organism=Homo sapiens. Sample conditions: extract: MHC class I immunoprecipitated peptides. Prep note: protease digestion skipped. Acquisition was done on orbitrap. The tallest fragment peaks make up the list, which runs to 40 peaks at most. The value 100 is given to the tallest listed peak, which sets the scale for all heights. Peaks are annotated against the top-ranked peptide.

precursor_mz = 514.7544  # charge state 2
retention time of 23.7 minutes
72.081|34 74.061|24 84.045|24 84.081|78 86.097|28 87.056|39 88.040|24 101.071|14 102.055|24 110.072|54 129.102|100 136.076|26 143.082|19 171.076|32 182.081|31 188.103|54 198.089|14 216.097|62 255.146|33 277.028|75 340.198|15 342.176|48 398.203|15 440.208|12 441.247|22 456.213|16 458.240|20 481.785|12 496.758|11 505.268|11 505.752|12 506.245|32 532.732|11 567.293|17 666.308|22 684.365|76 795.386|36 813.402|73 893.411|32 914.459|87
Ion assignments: 255.146 (y2); 342.176 (y3); 441.247 (y4); 684.365 (y6); 813.402 (y7); 914.459 (y8); 216.097 (b2); 456.213 (b8^2+); 795.386 (y7-H2O); 398.203 (y7-H2O^2+); 198.089 (b2-H2O); 893.411 (b8-H2O); 87.056 (a1); 188.103 (a2); 505.752 (precursor-H2O^2+); 506.245 (precursor-NH3^2+); 72.081 (imm(V)); 74.061 (imm(T)); 84.045 (imm(E-H2O)); 84.081 (imm(K-NH3)); 88.040 (imm(D)); 102.055 (imm(E)); 110.072 (imm(H))
Interpretation: NTEDKVSHV
How sure: near certain
Alternative assignments: none in contention
Modified residues: none
Monoisotopic mass: 1027.4934 Da
Precursor mass error: +0.8 ppm
Matched intensity: 67%
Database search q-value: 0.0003
Measured neutral mass: 1027.494 Da
Residues the ladder does not order: D4-K5